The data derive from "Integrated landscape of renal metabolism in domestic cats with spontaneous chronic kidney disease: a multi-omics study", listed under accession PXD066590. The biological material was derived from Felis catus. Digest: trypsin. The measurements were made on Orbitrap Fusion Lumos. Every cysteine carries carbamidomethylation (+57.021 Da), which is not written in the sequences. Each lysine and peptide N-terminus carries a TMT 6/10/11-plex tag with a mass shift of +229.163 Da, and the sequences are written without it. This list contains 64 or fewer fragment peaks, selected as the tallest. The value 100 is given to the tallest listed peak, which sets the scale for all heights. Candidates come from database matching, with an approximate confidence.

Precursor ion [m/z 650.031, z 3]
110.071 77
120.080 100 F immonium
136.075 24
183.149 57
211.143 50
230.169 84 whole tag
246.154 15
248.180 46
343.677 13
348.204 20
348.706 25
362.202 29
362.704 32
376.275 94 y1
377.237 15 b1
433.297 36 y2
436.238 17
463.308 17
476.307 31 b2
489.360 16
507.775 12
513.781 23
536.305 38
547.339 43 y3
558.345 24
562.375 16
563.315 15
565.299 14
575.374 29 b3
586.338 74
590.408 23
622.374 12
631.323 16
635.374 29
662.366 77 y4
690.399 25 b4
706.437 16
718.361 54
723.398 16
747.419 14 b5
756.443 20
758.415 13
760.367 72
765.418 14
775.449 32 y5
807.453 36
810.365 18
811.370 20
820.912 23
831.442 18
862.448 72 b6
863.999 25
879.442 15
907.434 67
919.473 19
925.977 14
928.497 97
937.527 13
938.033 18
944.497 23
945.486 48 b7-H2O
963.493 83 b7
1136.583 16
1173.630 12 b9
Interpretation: FVVDGDTPLIDNGK
Probability: 0.99
Other contenders: n/a
Formula: C82[13C]8H144N18[15N]2O27
Calculated mass: 1947.0719 Da
Explained intensity: 37%
Bonds covered: 12 of 13
From protein: Unconventional myosin-Id (MYO1E, A0ABI7Y7B4)
Location: 338-351
Organism: Felis catus
Precursor neutral mass: 1947.071 Da